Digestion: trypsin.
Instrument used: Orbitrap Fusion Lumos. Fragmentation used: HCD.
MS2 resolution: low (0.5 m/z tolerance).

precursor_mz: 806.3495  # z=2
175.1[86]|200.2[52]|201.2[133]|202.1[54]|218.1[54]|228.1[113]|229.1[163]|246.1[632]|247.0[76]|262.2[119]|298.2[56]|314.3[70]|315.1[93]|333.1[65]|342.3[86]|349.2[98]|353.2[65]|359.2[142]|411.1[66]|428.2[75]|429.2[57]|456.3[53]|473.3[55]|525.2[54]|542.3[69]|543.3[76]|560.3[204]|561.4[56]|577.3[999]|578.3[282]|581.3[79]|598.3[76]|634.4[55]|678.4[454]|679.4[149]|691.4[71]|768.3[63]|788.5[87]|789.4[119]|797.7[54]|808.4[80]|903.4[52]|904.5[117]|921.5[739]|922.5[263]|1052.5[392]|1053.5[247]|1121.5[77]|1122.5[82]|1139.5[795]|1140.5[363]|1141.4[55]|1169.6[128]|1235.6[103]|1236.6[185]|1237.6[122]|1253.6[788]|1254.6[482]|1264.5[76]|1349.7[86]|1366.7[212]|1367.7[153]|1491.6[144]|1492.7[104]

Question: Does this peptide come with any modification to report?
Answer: The answer is no.

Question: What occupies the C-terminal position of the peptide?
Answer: Arginine (R)

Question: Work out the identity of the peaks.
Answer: y1 = 175.1 | y2 = 262.2 | y3 = 349.2 | y5 = 577.3 | y6 = 678.4 | y8 = 921.5 | y9 = 1052.5 | y10 = 1139.5 | y11 = 1253.6 | y12 = 1366.7 | b2 = 246.1 | b3 = 359.2 | b4 = 473.3 | b5 = 560.3 | b6 = 691.4 | y7-H2O = 789.4 | y8-H2O = 903.4 | y8-NH3 = 904.5 | y10-H2O = 1121.5 | y10-NH3 = 1122.5 | y11-NH3 = 1236.6 | y12-NH3 = 1349.7 | b2-H2O = 228.1 | b2-NH3 = 229.1 | b3-NH3 = 342.3 | b4-NH3 = 456.3 | b5-H2O = 542.3 | b5-NH3 = 543.3 | a2 = 218.1 | y11-H2O or a11 = 1235.6 | b5 13C = 561.4 | y5 13C = 578.3 | y6 13C = 679.4 | y8 13C = 922.5 | y9 13C = 1053.5 | y10 13C = 1140.5 | y11-NH3 13C = 1237.6 | y11 13C = 1254.6 | y12 13C = 1367.7

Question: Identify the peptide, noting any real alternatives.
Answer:
  MNLNSMNETPMSSR	secure